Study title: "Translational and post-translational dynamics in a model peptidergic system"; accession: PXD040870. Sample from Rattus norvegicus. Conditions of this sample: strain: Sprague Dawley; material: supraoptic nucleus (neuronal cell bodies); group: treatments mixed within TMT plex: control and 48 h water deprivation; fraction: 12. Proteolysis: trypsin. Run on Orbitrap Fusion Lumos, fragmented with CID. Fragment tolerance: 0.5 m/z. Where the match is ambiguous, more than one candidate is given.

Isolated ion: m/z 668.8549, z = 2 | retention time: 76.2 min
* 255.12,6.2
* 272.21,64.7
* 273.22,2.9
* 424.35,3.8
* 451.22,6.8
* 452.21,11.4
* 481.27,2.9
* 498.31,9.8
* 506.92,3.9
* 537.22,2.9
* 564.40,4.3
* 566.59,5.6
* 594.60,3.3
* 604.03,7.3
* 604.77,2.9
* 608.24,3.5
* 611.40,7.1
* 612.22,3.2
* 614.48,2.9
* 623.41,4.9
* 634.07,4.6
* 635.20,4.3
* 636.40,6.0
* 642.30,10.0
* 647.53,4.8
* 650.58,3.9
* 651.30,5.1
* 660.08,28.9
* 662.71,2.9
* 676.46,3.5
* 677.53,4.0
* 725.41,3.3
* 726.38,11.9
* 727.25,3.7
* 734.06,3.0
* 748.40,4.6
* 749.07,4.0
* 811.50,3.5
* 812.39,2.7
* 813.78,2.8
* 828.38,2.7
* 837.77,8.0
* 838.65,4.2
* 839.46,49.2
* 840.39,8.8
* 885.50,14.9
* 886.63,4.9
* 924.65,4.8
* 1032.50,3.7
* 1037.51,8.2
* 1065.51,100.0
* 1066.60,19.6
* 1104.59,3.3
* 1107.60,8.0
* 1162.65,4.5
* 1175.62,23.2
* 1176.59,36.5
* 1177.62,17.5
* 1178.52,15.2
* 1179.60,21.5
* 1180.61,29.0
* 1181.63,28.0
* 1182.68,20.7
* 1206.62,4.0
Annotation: 1065.51 b6, 272.21 y2, 839.46 b4, 660.08 parent-H2O²⁺, 1066.60 b6+i, 885.50 y7, 726.38 b3, 452.21 b1, 498.31 y4, 840.39 b4+i, 611.40 y5, 255.12 y2-NH3, 886.63 y7+i, 1162.65 b7, 424.35 a1, 727.25 b3+i, 811.50 a4, 725.41 y6, 481.27 y4-NH3
Proposed sequence: (tmtpro)-FC(cam)NLPEPR (prob. 99%)
Modified residues: a TMTpro tag on the N-terminus and carbamidomethylation on C2
Mass error: +1.7 ppm
Share of listed intensity explained: 50%
Backbone bonds with an ion: 6 of 7
Observed mass: 1335.695 Da
Order taken from the database: P5-E6